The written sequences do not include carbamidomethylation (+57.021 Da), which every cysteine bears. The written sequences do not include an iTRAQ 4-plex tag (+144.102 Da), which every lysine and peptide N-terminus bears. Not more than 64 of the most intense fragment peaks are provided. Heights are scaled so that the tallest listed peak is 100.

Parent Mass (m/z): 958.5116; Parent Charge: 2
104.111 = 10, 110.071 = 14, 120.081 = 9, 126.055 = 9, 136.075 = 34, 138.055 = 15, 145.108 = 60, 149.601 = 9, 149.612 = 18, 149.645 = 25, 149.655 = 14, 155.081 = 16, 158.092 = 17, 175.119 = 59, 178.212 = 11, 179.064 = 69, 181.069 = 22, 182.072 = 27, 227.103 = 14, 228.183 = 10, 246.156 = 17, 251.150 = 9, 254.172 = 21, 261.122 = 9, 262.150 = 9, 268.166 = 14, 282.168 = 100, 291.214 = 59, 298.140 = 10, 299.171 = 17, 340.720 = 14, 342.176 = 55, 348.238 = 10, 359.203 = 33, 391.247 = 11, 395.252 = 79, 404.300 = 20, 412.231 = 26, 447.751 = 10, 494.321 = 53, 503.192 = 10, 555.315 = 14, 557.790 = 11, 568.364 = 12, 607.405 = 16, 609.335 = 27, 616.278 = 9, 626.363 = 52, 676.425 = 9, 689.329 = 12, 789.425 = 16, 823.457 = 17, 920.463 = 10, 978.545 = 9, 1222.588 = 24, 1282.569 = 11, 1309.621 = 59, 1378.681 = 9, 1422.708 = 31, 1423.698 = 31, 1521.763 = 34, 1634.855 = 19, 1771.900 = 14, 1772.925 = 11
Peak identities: 110.07 immonium H, 136.08 immonium Y, 145.11 intact tag, 155.08 internal PG, 158.09 y1-NH3, 175.12 y1, 254.17 a1, 261.12 internal YP, 262.15 y2, 268.17 internal PGL, 282.17 b1, 342.18 y3-NH3, 359.20 y3, 395.25 b2, 494.32 b3, 607.41 b4, 609.34 y6-NH3, 626.36 y6, 676.43 b5-H2O, 789.43 y7, 920.46 y8, 978.55 b9-H2O, 1222.59 y12, 1309.62 y13, 1422.71 y14, 1521.76 y15, 1634.86 y16
Leading candidate: HIVLSGGSTMYPGLPSR
ID confidence: almost certain, 99%
Also possible: none found
Mods: only the fixed ones | Theoretical neutral mass: 1915.0108 Da | Precursor error: -1.1 ppm | Backbone bonds with an ion: 11 of 16 | Measured neutral mass: 1915.009 Da

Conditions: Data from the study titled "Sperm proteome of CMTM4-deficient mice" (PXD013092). Taxonomy: Mus musculus. The sample: material: sperm; itraq mix: Cmtm4 knockout and wild type. enzyme=trypsin. The peptides were measured on Q Exactive.